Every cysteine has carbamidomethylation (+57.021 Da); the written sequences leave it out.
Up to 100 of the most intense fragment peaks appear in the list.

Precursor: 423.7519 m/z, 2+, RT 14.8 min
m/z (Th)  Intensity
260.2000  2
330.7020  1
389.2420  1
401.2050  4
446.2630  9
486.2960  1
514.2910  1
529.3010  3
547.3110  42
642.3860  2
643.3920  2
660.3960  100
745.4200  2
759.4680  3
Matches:
* SVITGELK, probability 99%
Molecular formula: C37H67N9O13
Bond coverage: 6 of 7
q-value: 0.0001
Protein's organism: Phytophthora nicotianae
Order not fixed by the main ion series: L7-K8
Matched peaks: [(260.2000, "y2"), (389.2420, "y3"), (446.2630, "y4"), (547.3110, "y5"), (660.3960, "y6"), (330.7020, "y6^2"), (759.4680, "y7"), (529.3010, "y5-18"), (642.3860, "y6-18"), (401.2050, "internal ITGE")]

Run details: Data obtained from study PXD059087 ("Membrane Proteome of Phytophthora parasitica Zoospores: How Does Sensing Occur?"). Source organism: Phytophthora nicotianae. The sample: material: zoospore flagella membrane fraction; time: zoospore stage; medium: V8 liquid medium, then 2% water agar for 7 days, zoospores released in water; extract: membrane-enriched (Mem-PER), SDS-PAGE gel band in-gel tryptic digest. Proteolytic enzyme: trypsin. The instrument used was timsTOF Pro.